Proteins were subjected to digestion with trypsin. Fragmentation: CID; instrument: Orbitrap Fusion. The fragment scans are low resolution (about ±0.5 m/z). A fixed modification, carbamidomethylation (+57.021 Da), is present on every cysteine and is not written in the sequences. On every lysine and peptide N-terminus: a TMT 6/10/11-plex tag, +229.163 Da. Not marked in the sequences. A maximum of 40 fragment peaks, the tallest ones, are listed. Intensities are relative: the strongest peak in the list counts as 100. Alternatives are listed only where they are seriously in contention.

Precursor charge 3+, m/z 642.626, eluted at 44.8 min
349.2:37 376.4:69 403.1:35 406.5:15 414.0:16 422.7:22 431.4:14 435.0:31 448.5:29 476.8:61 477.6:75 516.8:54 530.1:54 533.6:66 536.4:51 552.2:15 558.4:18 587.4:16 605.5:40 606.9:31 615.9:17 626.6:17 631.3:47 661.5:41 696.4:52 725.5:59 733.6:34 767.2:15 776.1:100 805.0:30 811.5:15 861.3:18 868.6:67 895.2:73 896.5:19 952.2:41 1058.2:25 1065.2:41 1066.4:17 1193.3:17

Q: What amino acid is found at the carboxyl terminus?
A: Lysine (K)

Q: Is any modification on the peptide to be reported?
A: No modification to report.

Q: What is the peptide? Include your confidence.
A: SFAECAYGDCCK
Confidence: very strong

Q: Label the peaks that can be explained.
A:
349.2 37 ?
376.4 69 y(1)
403.1 35 ?
406.5 15 y(4)(2+)
414.0 16 ?
422.7 22 ?
431.4 14 ?
435.0 31 y(5)(2+)
448.5 29 b(6)(2+)
476.8 61 ?
477.6 75 ?
516.8 54 ?
530.1 54 b(7)(2+)
533.6 66 ?
536.4 51 y(2)
552.2 15 y(7)(2+)
558.4 18 b(8)(2+)
587.4 16 ?
605.5 40 ?
606.9 31 b(9)-18(2+)
615.9 17 b(9)(2+)
626.6 17 ?
631.3 47 ?
661.5 41 ?
696.4 52 y(3) or y(9)(2+)
725.5 59 ?
733.6 34 ?
767.2 15 ?
776.1 100 b(11)(2+)
805.0 30 ?
811.5 15 y(4)
861.3 18 ?
868.6 67 y(5)
895.2 73 ?
896.5 19 ?
952.2 41 ?
1058.2 25 ?
1065.2 41 ?
1066.4 17 ?
1193.3 17 ?

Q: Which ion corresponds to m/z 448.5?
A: What appears at m/z 448.5 is b(6)(2+), namely the first 6 residues (SFAECA), charge 2+.

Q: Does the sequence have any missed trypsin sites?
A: No missed sites.

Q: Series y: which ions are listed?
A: y1, y2, y4, y5 and y7.

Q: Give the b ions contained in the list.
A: b6, b7, b8, b9 and b11.